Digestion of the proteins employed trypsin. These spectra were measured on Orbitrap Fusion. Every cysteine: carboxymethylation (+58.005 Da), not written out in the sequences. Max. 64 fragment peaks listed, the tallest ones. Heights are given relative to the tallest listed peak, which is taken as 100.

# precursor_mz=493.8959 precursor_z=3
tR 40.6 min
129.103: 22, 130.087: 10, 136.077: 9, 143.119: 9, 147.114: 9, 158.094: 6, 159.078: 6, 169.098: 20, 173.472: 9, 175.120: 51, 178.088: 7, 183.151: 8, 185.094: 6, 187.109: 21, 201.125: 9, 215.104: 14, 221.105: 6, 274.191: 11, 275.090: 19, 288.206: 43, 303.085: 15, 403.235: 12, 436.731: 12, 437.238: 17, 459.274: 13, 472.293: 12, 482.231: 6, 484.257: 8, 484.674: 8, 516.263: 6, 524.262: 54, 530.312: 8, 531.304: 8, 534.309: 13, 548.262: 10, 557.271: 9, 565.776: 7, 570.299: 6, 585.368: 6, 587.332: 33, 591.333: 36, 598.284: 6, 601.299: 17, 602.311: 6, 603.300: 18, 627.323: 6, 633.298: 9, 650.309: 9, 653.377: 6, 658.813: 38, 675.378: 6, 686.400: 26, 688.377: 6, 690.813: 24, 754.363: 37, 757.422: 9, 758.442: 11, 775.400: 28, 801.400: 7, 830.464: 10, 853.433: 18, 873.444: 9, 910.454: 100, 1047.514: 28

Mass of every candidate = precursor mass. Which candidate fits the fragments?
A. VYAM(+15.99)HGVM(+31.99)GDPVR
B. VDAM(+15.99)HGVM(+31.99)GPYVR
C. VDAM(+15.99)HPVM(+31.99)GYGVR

B, that is, VDAM(+15.99)HGVM(+31.99)GPYVR. b and y ions with a match: 3 for A, 12 for B and 8 for C.

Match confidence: 0.90
Fragment annotation:
- imm(Y), 136.077
- y1-NH3, 158.094
- y1, 175.120
- a2, 187.109
- b2, 215.104
- y2, 274.191
- y9++, 524.262
- y4, 534.309
- y5, 591.333
- y11-CH4SO++, 601.299
- y11++, 633.298
- y12-CH4SO++, 658.813
- y12++, 690.813
- y6, 754.363
- y7, 853.433
- y8, 910.454
- y9, 1047.514